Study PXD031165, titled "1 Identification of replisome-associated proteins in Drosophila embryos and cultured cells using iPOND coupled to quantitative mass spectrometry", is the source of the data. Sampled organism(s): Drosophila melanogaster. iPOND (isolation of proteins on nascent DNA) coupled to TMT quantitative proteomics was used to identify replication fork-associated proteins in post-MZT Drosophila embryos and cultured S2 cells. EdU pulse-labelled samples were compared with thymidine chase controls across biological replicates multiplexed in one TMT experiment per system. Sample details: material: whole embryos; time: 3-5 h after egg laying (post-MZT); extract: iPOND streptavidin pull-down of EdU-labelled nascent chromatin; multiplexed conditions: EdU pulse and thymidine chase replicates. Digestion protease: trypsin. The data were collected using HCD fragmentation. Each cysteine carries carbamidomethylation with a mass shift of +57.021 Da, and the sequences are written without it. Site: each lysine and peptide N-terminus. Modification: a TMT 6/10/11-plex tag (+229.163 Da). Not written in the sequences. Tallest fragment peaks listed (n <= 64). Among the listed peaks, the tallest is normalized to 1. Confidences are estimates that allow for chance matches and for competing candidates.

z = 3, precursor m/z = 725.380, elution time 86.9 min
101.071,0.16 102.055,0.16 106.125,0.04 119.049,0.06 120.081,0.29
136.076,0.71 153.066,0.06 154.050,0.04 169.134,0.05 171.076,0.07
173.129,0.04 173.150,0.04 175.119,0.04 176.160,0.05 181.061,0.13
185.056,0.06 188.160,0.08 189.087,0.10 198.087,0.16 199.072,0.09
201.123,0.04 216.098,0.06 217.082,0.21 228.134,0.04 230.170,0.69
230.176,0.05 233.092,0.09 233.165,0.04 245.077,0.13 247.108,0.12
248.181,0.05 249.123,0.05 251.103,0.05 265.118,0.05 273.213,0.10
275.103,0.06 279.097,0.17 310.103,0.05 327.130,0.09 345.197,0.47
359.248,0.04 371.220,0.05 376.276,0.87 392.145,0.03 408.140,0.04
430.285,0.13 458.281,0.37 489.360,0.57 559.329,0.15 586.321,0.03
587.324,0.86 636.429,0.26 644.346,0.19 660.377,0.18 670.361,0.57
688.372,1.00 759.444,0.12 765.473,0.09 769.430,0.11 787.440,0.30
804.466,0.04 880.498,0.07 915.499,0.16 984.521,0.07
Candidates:
1. DLETVQSEYDEFLK (99%)
Modified residues: only the fixed ones
Calculated monoisotopic mass: 2173.1196 Da
Intensity explained: 84%
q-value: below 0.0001
Organism: Drosophila melanogaster
Order not fixed by the main ion series: S7-Y9
Fragment matches:
101.071,0.16[immonium Q] 102.055,0.16[immonium E] 106.125,0.04[?] 119.049,0.06[?] 120.081,0.29[immonium F]
136.076,0.71[immonium Y] 153.066,0.06[?] 154.050,0.04[?] 169.134,0.05[?] 171.076,0.07[?]
173.129,0.04[int(TV-CO)] 173.150,0.04[?] 175.119,0.04[?] 176.160,0.05[?] 181.061,0.13[?]
185.056,0.06[?] 188.160,0.08[?] 189.087,0.10[int(SE-CO)] 198.087,0.16[int(QS-H2O)] 199.072,0.09[int(SE-H2O)]
201.123,0.04[int(TV)] 216.098,0.06[int(QS)] 217.082,0.21[int(SE)] 228.134,0.04[int(VQ)] 230.170,0.69[whole tag]
230.176,0.05[?] 233.092,0.09[?] 233.165,0.04[?] 245.077,0.13[int(DE)] 247.108,0.12[?]
248.181,0.05[?] 249.123,0.05[?] 251.103,0.05[int(YD-CO)] 265.118,0.05[?] 273.213,0.10[?]
275.103,0.06[?] 279.097,0.17[int(YD)] 310.103,0.05[?] 327.130,0.09[?] 345.197,0.47[b1]
359.248,0.04[y1-NH3] 371.220,0.05[?] 376.276,0.87[y1] 392.145,0.03[int(DEF)] 408.140,0.04[int(EYD)]
430.285,0.13[a2] 458.281,0.37[b2] 489.360,0.57[y2] 559.329,0.15[a3] 586.321,0.03[?]
587.324,0.86[b3] 636.429,0.26[y3] 644.346,0.19[?] 660.377,0.18[a4] 670.361,0.57[b4-H2O]
688.372,1.00[b4] 759.444,0.12[a5] 765.473,0.09[y4] 769.430,0.11[b5-H2O] 787.440,0.30[b5]
804.466,0.04[?] 880.498,0.07[y5] 915.499,0.16[b6] 984.521,0.07[b7-H2O]